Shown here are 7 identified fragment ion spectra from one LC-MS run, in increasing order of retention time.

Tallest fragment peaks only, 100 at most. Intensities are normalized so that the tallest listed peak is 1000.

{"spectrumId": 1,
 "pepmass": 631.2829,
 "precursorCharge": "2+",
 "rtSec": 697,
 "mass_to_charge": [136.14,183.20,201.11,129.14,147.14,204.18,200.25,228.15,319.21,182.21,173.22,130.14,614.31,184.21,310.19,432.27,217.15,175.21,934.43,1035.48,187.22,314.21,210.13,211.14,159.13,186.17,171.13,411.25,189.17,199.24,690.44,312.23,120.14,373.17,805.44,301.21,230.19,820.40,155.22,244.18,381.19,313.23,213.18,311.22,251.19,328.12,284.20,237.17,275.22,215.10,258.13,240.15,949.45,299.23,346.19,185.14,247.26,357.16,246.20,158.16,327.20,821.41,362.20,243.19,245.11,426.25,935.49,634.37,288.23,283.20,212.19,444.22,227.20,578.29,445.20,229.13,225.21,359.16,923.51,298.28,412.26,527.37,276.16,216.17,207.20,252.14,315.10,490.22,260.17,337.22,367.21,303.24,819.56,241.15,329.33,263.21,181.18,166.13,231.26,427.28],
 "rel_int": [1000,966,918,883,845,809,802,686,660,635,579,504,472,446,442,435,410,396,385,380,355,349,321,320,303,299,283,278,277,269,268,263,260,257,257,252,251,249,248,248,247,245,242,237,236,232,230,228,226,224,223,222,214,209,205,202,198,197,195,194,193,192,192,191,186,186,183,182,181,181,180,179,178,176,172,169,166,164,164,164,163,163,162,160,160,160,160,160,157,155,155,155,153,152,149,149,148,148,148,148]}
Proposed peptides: {"QVTDEYDTYK": "99%"}
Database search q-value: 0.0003
Species: Apis mellifera
Annotation: 147.14 is y1; 310.19 is y2; 411.25 is y3; 228.15 is b2; 444.22 is b4; 129.14 is y1-H2O; 210.13 is b2-H2O; 312.23 is b3-NH3; 426.25 is b4-H2O; 934.43 is b8-H2O; 200.25 is a2; 301.21 is a3; 136.14 is immonium Y; 935.49 is b8-H2O 13C

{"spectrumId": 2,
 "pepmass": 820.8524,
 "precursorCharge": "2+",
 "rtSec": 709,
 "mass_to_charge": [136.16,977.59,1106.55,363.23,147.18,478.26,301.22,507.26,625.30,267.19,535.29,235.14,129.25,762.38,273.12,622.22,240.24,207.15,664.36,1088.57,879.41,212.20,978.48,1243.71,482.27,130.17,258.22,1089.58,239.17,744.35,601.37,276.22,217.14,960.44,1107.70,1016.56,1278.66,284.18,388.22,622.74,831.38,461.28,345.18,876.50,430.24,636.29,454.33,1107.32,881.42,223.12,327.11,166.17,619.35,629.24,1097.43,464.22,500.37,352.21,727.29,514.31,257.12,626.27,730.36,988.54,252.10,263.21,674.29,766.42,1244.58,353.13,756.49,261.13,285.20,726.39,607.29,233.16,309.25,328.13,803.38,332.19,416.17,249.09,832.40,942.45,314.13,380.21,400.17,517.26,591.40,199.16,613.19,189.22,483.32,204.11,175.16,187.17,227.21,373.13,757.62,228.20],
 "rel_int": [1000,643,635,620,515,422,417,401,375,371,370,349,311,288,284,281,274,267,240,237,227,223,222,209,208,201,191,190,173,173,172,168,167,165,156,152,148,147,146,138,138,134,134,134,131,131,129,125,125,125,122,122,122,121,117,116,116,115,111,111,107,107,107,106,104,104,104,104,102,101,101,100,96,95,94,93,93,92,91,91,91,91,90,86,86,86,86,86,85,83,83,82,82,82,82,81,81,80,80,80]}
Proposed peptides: {"FSYHETNHFDSEK": "99%"}
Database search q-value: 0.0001
Species: Apis mellifera
Annotation: 147.18 is y1; 276.22 is y2; 363.23 is y3; 478.26 is y4; 625.30 is y5; 762.38 is y6; 876.50 is y7; 977.59 is y8; 1106.55 is y9; 1243.71 is y10; 235.14 is b2; 535.29 is b4; 664.36 is b5; 879.41 is b7; 1016.56 is b8; 1278.66 is b10; 129.25 is y1-H2O; 258.22 is y2-H2O; 345.18 is y3-H2O; 461.28 is y4-NH3; 607.29 is y5-H2O; 744.35 is y6-H2O; 960.44 is y8-NH3; 217.14 is b2-H2O; 380.21 is b3-H2O; 517.26 is b4-H2O; 207.15 is a2; 507.26 is a4; 636.29 is a5; 136.16 is immonium Y; 626.27 is y5 13C; 978.48 is y8 13C; 1244.58 is y10 13C

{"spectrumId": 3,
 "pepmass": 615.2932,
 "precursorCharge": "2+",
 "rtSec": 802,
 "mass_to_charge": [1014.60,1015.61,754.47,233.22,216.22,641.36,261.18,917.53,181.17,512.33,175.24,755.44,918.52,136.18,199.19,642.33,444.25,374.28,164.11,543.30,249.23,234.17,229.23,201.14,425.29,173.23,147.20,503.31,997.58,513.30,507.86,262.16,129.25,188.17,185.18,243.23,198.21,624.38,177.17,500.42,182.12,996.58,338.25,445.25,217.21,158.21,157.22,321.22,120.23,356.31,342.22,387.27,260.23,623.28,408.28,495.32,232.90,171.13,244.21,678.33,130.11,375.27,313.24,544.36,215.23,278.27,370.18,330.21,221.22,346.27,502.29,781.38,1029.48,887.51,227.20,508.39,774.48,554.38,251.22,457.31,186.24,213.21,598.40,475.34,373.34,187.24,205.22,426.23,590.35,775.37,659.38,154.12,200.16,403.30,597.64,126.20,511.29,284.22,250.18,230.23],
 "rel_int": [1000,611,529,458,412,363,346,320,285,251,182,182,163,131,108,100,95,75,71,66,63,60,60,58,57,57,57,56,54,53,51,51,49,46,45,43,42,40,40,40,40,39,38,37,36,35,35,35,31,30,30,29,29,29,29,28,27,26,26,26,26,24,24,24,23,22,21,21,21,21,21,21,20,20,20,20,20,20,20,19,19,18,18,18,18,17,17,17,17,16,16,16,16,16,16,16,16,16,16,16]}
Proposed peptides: {"SQPYIESSYR": "99%"}
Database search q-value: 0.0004
Annotation: 175.24 is y1; 338.25 is y2; 425.29 is y3; 512.33 is y4; 641.36 is y5; 754.47 is y6; 917.53 is y7; 1014.60 is y8; 507.86 is y8²⁺; 216.22 is b2; 313.24 is b3; 157.22 is y1-H2O; 158.21 is y1-NH3; 408.28 is y3-NH3; 495.32 is y4-NH3; 623.28 is y5-H2O; 624.38 is y5-NH3; 996.58 is y8-H2O; 997.58 is y8-NH3; 198.21 is b2-H2O; 199.19 is b2-NH3; 188.17 is a2; 136.18 is immonium Y; 426.23 is y3 13C; 513.30 is y4 13C; 642.33 is y5 13C; 755.44 is y6 13C; 918.52 is y7 13C; 1015.61 is y8 13C

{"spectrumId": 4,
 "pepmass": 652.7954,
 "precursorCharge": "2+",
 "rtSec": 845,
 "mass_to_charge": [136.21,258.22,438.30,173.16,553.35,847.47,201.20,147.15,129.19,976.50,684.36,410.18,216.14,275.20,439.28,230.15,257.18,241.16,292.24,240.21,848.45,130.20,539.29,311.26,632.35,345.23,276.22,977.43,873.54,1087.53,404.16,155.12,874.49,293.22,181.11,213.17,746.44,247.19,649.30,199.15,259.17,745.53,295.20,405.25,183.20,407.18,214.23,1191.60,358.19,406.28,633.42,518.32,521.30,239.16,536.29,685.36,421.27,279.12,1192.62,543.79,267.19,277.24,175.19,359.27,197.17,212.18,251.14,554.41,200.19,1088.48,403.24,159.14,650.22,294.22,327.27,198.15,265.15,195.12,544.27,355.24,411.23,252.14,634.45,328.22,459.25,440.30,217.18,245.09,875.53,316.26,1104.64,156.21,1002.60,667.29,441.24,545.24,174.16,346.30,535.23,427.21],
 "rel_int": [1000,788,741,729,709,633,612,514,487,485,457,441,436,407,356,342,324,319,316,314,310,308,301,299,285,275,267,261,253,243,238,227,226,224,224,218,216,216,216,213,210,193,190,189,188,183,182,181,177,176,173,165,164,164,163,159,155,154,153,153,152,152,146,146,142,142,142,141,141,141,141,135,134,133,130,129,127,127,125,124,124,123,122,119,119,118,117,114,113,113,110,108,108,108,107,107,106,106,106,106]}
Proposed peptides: {"LSQEYMDYQK": "99%"}
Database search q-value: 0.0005
Species: Apis mellifera
Annotation: 147.15 is y1; 275.20 is y2; 438.30 is y3; 553.35 is y4; 684.36 is y5; 847.47 is y6; 976.50 is y7; 1104.64 is y8; 1191.60 is y9; 201.20 is b2; 129.19 is y1-H2O; 257.18 is y2-H2O; 258.22 is y2-NH3; 421.27 is y3-NH3; 536.29 is y4-NH3; 1087.53 is y8-NH3; 183.20 is b2-H2O; 311.26 is b3-H2O; 173.16 is a2; 136.21 is immonium Y; 554.41 is y4 13C; 685.36 is y5 13C; 848.45 is y6 13C; 977.43 is y7 13C; 1088.48 is y8-NH3 13C; 1192.62 is y9 13C

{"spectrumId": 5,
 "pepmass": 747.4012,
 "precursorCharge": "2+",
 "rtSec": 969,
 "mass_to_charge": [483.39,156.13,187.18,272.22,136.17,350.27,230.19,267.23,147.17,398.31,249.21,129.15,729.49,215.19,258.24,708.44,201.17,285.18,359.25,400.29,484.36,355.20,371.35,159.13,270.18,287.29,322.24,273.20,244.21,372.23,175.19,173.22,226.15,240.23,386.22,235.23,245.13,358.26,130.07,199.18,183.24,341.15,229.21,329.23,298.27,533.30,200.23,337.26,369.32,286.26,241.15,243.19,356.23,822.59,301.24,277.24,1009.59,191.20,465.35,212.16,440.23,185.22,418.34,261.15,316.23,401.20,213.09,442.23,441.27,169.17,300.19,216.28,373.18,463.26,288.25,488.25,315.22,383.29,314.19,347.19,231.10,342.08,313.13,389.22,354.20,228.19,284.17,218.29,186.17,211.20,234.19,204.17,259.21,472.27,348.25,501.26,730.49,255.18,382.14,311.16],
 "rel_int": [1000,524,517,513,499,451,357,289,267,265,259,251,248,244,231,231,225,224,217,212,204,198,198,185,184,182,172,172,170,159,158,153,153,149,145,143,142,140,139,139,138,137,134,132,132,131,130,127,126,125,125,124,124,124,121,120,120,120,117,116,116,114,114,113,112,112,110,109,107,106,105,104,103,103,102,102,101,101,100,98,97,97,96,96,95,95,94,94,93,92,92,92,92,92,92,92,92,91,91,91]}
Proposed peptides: {"TLTQEVNPQPPAAK": "99%"}
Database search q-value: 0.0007
Species: Apis mellifera
Annotation: 147.17 is y1; 218.29 is y2; 386.22 is y4; 483.39 is y5; 708.44 is y7; 822.59 is y8; 215.19 is b2; 316.23 is b3; 129.15 is y1-H2O; 272.22 is y3-NH3; 465.35 is y5-H2O; 298.27 is b3-H2O; 187.18 is a2; 484.36 is y5 13C

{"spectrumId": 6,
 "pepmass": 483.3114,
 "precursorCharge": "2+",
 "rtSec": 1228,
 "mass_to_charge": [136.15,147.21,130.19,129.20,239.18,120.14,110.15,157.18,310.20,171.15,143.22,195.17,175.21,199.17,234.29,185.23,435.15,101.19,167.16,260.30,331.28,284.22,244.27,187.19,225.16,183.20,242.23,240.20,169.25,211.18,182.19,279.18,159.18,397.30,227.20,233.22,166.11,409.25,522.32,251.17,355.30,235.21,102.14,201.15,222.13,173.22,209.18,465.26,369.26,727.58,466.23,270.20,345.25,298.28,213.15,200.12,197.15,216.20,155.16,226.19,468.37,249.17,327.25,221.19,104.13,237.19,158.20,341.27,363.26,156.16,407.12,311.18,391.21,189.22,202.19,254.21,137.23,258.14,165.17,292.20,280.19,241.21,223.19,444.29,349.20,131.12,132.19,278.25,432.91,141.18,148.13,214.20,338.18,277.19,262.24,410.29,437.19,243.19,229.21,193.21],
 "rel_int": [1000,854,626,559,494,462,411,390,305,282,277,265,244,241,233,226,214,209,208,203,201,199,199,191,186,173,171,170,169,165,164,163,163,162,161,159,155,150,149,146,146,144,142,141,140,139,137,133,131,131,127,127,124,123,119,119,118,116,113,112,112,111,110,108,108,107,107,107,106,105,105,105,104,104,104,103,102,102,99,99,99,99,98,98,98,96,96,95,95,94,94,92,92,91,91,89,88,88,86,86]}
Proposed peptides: {"THAVLIALK": "99%"}
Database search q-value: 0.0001
Species: Apis mellifera
Annotation: 147.21 is y1; 260.30 is y2; 331.28 is y3; 444.29 is y4; 727.58 is y7; 239.18 is b2; 310.20 is b3; 409.25 is b4; 522.32 is b5; 129.20 is y1-H2O; 130.19 is y1-NH3; 242.23 is y2-H2O; 221.19 is b2-H2O; 292.20 is b3-H2O; 391.21 is b4-H2O; 211.18 is a2; 110.15 is immonium H

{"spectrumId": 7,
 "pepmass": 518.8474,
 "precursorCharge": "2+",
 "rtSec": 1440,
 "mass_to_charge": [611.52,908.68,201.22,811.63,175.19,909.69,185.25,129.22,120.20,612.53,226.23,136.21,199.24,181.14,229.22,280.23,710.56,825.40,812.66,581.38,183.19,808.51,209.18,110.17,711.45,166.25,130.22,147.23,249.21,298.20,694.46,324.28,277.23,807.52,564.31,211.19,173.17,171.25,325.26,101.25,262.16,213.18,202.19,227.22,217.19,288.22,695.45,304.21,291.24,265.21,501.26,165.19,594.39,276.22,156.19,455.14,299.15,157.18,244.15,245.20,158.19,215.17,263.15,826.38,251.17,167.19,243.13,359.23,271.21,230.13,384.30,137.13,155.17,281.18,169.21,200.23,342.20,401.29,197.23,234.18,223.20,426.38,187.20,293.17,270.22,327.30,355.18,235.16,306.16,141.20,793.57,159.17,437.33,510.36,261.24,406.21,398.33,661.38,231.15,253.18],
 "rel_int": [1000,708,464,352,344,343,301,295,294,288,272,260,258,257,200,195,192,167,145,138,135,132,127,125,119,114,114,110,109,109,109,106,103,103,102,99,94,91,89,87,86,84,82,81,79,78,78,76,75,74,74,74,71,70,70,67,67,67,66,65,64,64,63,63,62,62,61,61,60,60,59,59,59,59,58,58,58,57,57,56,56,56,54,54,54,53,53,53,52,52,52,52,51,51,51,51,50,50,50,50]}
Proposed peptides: {"KPTVPIIIR": "99%"}
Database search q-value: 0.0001
Species: Apis mellifera
Annotation: 175.19 is y1; 288.22 is y2; 401.29 is y3; 611.52 is y5; 710.56 is y6; 811.63 is y7; 908.68 is y8; 226.23 is b2; 327.30 is b3; 426.38 is b4; 270.22 is y2-H2O; 271.21 is y2-NH3; 384.30 is y3-NH3; 793.57 is y7-H2O; 209.18 is b2-NH3; 101.25 is a1; 612.53 is y5 13C; 812.66 is y7 13C; 909.69 is y8 13C

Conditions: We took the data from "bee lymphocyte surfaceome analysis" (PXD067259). The sample is from Apis mellifera. Hemolymph hemocytes pelleted, washed with EDTA-DPBS or EDTA-ABC, cell-surface shaving with trypsin 1 h at 37°C, supernatant further digested 16 h, Omix tip cleanup; nano LC (uPAC column) on Orbitrap Exploris 240, 60 min DDA shotgun. The sample: material: hemocytes; extract: cell-surface tryptic shaving peptides. Proteolysis was carried out with trypsin. Recorded with HCD fragmentation (instrument: Orbitrap Exploris 240). Fragment m/z values are accurate only to about 0.5.